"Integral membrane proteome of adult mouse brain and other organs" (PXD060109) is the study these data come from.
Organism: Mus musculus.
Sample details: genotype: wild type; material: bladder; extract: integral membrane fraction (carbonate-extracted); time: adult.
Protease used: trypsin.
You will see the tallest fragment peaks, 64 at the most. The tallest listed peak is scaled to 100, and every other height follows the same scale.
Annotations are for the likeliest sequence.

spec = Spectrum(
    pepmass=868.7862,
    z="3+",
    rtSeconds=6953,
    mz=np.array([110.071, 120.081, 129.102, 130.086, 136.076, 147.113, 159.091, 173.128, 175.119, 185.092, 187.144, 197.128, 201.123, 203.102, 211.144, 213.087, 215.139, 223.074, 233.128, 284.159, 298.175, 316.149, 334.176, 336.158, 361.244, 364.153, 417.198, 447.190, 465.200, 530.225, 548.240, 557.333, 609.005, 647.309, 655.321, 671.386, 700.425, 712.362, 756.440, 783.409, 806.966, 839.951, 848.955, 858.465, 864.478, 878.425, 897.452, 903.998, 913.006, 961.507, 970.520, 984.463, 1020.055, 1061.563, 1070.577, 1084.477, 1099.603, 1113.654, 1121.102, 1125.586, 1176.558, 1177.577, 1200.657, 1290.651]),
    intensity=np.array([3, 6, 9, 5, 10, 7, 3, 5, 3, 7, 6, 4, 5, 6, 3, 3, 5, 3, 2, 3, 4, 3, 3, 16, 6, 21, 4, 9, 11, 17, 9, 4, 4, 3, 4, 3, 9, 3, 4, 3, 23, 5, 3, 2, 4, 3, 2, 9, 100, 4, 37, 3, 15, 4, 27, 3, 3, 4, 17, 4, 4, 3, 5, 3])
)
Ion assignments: {"y1": 147.113, "y3": 361.244, "y6": 700.425, "y9": 1113.654, "y9++": 557.333, "y11++": 671.386, "y13++": 756.440, "y14++": 806.966, "y15++": 864.478, "y16++": 913.006, "y17++": 970.520, "y18++": 1020.055, "y19++": 1070.577, "y20++": 1121.102, "b3": 364.153, "b4": 465.200, "y1-H2O": 129.102, "y1-NH3": 130.086, "y16-H2O++": 903.998, "y17-H2O++": 961.507, "y19-H2O++": 1061.563, "b4-H2O": 447.190, "b5-H2O": 548.240, "b6-H2O": 647.309, "a2": 223.074, "a3": 336.158, "int TV-CO": 173.128, "int DP-CO": 185.092, "int LT-CO": 187.144, "int LT-H2O": 197.128, "int TV": 201.123, "int TT": 203.102, "int PL": 211.144, "int DP": 213.087, "int LT": 215.139, "int TVD": 316.149, "int TTVD": 417.198}
Candidate sequences: {"C[Trioxidation]VLTTVDPDTGIIDRKEPLETLK": "fairly confident, 85%"}
Modifications: trioxidation on C1
Theoretical neutral mass: 2603.3364 Da
Precursor error: +0.1 ppm
Share of listed intensity explained: 78%
Cleavages seen: 13 of 22
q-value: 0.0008
Protein: Mitochondrial amidoxime reducing component 2 (Mtarc2, Q922Q1)
Location: 274-296
Neutral mass: 2603.337 Da